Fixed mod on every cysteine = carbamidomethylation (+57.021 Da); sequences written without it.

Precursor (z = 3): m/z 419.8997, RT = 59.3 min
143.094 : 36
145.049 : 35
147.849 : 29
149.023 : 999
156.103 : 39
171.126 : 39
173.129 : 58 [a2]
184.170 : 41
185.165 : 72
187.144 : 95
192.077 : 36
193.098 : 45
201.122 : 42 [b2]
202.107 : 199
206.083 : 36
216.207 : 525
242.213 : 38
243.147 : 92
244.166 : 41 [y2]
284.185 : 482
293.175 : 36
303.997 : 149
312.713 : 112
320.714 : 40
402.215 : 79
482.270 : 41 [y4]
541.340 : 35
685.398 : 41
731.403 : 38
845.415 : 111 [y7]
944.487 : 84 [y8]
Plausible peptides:
- VTLVDTFTHPK (confidence 0.90)
Elemental formula: C58H92N14O17; Explained intensity: 10%; Order not fixed by the main ion series: V1-T2, D5-F7, T8-H9, P10-K11

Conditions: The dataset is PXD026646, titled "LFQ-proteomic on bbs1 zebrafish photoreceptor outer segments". This sample is of Danio rerio origin. The sample: material: photoreceptor outer segments (retina); genotype: wild type sibling; time: adult, 5 months; extract: sucrose gradient enriched outer segments. Digestion protease: trypsin. Recorded with HCD fragmentation (instrument: Q Exactive HF).